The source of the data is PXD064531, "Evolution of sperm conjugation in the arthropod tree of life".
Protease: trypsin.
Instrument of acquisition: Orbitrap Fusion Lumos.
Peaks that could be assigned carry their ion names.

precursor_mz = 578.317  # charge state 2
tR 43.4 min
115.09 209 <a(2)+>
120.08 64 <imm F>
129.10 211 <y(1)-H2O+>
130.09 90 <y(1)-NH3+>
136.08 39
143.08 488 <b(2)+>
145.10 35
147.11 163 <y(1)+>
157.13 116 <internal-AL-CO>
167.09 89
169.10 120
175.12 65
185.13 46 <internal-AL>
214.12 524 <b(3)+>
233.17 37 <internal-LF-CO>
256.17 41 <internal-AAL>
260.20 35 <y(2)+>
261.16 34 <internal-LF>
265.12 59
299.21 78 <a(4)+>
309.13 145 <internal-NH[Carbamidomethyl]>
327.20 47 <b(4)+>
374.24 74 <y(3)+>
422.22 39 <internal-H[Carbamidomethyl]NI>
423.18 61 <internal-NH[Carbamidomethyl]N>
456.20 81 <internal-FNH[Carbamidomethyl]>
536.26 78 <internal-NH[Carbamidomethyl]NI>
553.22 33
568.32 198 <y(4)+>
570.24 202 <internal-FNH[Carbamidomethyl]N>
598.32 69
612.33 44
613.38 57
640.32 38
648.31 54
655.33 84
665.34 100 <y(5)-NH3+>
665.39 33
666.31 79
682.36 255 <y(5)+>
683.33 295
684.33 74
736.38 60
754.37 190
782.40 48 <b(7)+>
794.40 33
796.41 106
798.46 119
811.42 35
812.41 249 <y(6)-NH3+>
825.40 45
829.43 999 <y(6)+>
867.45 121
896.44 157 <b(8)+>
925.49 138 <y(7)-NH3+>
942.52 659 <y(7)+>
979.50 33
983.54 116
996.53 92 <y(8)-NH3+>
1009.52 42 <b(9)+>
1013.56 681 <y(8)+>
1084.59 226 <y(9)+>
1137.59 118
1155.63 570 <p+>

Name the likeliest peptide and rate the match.
AAALFNH[Carbamidomethyl]NIK - 90%